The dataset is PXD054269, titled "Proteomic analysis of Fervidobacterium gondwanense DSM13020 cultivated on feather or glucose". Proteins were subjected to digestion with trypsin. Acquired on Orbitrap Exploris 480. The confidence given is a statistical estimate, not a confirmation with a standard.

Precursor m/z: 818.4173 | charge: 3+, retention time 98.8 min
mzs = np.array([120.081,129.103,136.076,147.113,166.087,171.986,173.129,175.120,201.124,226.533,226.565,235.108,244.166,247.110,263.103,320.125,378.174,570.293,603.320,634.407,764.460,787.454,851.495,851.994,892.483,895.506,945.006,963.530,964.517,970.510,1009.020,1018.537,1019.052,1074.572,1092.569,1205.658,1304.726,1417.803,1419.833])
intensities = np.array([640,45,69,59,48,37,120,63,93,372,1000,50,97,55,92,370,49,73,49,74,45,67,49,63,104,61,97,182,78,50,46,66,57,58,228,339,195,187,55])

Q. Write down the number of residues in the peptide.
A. A total of 23 residues.

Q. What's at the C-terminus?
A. Arginine, i.e. R.

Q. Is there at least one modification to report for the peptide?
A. Yes, namely oxidation on M5.

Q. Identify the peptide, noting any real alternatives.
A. DGFVM[Oxidation]GEGAGVLVLEAEEFAIKR
Match confidence: 99%

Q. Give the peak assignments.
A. 175.12 is y1 | 634.41 is y5 | 892.48 is y7 | 963.53 is y8 | 1092.57 is y9 | 1205.66 is y10 | 1304.73 is y11 | 1417.80 is y12 | 787.45 is y14^2+ | 851.50 is y16^2+ | 320.13 is b3 | 1074.57 is y9-H2O | 1009.02 is y19-H2O^2+ | 247.11 is VM[Oxidation] internal | 120.08 is imm(F) | 851.99 is y16^2+ M+1